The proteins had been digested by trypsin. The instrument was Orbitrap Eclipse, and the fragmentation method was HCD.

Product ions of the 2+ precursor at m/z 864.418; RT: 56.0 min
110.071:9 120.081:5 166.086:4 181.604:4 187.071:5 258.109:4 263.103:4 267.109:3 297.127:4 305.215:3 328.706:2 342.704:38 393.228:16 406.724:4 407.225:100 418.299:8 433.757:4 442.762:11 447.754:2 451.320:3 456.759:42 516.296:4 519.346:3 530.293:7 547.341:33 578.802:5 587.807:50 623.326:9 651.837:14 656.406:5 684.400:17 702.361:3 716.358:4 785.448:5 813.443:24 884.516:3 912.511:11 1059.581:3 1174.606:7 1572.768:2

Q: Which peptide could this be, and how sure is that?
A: [TMTpro]-LEHEVFDAGEMF (prob. 0.99)

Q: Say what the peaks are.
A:
110.071 imm. H
120.081 imm. F
166.086 y1
187.071 int DA
258.109 int AGE
263.103 int FD
267.109 int EH
297.127 y2
305.215 intact tag
418.299 b1
519.346 a2
530.293 b6 2+
547.341 b2
578.802 b7-H2O 2+
587.807 b7 2+
623.326 b8 2+
651.837 b9 2+
656.406 a3
684.400 b3
716.358 b10 2+
785.448 a4
813.443 b4
884.516 a5
912.511 b5
1059.581 b6
1174.606 b7

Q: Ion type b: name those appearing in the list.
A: b1, b2, b3, b4, b5, b6, b7, b8, b9 and b10.

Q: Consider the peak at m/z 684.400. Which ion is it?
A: mz=684.400; ion=b3; description=the first 3 residues (LEH), charge 1+

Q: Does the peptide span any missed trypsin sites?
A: None.

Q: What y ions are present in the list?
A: y1 and y2.